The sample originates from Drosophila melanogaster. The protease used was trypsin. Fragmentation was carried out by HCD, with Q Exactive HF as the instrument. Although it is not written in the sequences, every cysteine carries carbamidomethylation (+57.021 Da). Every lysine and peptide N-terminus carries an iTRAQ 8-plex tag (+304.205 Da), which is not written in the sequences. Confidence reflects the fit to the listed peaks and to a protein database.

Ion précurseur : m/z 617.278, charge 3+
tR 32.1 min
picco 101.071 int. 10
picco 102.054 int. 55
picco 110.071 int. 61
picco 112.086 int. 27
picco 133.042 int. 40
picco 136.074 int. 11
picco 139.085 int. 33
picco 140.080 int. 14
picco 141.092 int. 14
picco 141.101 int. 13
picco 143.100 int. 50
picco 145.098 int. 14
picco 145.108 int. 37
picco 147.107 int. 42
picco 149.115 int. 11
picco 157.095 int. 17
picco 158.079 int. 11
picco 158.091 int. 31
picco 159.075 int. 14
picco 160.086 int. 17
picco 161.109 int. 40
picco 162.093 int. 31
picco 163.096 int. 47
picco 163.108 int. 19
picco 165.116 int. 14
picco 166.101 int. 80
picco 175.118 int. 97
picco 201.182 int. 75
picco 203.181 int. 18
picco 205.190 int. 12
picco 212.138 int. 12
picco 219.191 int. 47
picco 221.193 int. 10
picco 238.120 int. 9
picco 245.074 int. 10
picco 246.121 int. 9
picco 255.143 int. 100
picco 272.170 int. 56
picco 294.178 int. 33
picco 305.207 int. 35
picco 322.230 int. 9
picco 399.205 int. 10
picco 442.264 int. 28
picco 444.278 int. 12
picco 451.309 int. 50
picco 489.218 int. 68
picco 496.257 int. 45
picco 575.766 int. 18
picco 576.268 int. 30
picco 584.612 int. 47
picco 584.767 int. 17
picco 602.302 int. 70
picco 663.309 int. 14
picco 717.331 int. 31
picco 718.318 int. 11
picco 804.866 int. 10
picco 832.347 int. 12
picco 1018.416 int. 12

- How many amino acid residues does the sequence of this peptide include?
  13 amino acid residues.

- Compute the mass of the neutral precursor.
  Taking the proton mass 1.00728 off the m/z and then multiplying by 3 gives 1848.812 Da.

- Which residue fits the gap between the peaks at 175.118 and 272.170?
  The gap is 97.052, which matches proline (P), residue mass 97.053.

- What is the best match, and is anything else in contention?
  RGS(+79.97)FGEDDLGCPR - firm, 99%

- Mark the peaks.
  m/z 175.118: y1
m/z 272.170: y2
m/z 489.218: y4
m/z 602.302: y5
m/z 717.331: y6
m/z 832.347: y7
m/z 1018.416: y9
m/z 158.091: y1-NH3
m/z 255.143: y2-NH3
m/z 294.178: b3-H3PO4++
m/z 575.766: b8-H3PO4++
m/z 584.612: prec-H3PO4+++
m/z 102.054: imm(E)
m/z 112.086: imm(R-NH3)
m/z 133.042: imm(C(cam))

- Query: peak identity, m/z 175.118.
  Ion: y1. m/z: 175.118. Corresponds to the last residue (R), charge 1+.